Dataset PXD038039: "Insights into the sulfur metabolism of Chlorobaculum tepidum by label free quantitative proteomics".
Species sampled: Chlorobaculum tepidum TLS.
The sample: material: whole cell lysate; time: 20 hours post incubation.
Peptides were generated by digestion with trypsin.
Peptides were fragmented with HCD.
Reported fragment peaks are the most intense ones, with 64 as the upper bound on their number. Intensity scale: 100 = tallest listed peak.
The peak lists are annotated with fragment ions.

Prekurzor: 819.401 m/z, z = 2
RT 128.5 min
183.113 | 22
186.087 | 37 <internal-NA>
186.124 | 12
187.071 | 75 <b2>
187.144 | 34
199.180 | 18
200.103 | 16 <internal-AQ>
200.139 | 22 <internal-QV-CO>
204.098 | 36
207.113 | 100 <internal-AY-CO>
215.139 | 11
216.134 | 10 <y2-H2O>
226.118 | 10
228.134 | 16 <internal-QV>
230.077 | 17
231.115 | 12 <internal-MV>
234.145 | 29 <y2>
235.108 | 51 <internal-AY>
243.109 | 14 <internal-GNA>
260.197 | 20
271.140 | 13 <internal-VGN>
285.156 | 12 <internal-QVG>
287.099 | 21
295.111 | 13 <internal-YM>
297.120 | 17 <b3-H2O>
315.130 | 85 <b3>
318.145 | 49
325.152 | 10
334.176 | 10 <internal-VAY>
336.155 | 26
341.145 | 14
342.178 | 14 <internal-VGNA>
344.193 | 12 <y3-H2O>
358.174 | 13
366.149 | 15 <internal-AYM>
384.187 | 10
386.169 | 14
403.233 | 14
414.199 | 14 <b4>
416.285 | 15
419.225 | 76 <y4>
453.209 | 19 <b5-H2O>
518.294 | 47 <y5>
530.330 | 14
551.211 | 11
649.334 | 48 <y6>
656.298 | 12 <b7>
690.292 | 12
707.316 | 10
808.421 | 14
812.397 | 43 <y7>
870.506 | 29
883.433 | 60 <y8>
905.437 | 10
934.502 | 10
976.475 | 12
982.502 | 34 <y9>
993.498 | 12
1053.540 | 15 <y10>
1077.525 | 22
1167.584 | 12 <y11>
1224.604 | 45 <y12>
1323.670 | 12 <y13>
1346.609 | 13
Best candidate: DAQVGNAVAYMVGQSK - secure, 99%
PTMs: none; Formula: C69H112N20O24S; Monoisotopic mass: 1636.7879 Da; Explained intensity: 65%; Bond coverage: 12 of 15; Protein's organism: Chlorobaculum tepidum; Precursor neutral mass: 1636.787 Da; Termini: one end was not made by the enzyme; Order taken from the database: D1-A2, G13-Q14, S15-K16